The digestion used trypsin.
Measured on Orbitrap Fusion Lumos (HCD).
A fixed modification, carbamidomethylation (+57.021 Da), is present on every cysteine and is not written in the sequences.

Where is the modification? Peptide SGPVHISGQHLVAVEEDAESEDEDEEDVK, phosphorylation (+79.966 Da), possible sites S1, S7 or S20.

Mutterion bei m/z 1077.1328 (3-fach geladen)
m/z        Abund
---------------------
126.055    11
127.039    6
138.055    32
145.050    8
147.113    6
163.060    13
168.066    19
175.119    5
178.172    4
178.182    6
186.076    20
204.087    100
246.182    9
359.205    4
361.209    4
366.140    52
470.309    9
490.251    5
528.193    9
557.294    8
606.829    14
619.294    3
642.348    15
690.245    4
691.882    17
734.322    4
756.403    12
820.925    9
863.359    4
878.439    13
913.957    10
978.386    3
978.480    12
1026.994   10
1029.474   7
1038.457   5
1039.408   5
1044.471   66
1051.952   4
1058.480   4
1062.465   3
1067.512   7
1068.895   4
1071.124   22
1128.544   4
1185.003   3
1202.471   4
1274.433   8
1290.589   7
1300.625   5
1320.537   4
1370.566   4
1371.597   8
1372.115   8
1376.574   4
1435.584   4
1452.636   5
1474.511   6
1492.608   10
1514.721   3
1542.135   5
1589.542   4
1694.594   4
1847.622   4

S20 bears the modification, and the peptide is SGPVHISGQHLVAVEEDAES[+79.9663]EDEDEEDVK. S20 fits b(12)++ at 606.829, b(13)++ at 642.348 and b(14)++ at 691.882; the alternative, S7, fails to. b(12)++ at 606.829, b(13)++ at 642.348 and b(14)++ at 691.882 can be matched with the modification on S20, but not with it on S1.

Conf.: 99%
Annotated peaks: 147.11 [y(1)+] | 246.18 [y(2)+] | 361.21 [y(3)+] | 490.25 [y(4)+] | 557.29 [b(11)++] | 606.83 [b(12)++] | 619.29 [y(5)+] | 642.35 [b(13)++] | 691.88 [b(14)++] | 734.32 [y(6)+] | 756.40 [b(15)++] | 820.93 [b(16)++] | 863.36 [y(7)+] | 878.44 [b(17)++] | 913.96 [b(18)++] | 978.39 [y(8)+] | 978.48 [b(19)++] | 1044.47 [parent-H3PO4+++] | 1071.12 [parent-H2O+++] | 1274.43 [y(10)+] | 1370.57 [b(25)++] | 1376.57 [y(24)++] | 1474.51 [y(12)+] | 1492.61 [b(27)++] | 1542.14 [b(28)++] | 1589.54 [y(13)+] | 1847.62 [y(15)+]